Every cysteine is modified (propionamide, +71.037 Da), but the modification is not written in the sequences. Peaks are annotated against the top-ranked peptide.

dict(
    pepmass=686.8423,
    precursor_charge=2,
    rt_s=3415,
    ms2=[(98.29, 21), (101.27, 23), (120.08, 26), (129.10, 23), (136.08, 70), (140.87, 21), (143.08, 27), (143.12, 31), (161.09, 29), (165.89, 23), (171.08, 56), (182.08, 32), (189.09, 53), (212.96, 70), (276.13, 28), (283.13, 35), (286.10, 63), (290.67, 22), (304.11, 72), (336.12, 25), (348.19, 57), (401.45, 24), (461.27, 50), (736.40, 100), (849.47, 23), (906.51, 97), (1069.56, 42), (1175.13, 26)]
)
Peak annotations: 348.19 y3 +NSK, 461.27 y4 +I, 736.40 y6 +FQ, 849.47 y7 +I, 906.51 y8 +G, 1069.56 y9 +Y, 189.09 b2 +ST, 304.11 b3 +D, 129.10 y1-H2O, 171.08 b2-H2O, 286.10 b3-H2O, 161.09 a2, 276.13 int FQ, 336.12 int DYG, 120.08 Imm-F, 136.08 Imm-Y
Likeliest peptide: STDYGIFQINSK
How sure: 0.99
Mods: none
Chemical formula: C61H93N15O21
Mass error: +2.2 ppm
Bonds covered: 7 of 11
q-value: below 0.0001
Observed mass: 1371.670 Da
Stretches of unproven order: S1-T2, F7-Q8, N10-K12

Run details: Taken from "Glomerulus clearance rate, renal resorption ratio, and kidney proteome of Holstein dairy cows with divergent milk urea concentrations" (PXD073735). The sample material stems from Bos taurus. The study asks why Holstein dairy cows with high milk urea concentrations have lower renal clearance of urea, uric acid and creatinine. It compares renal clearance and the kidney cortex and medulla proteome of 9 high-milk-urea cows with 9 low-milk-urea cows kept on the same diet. Cleaved with trypsin. Note that the instrument was Q Exactive HF.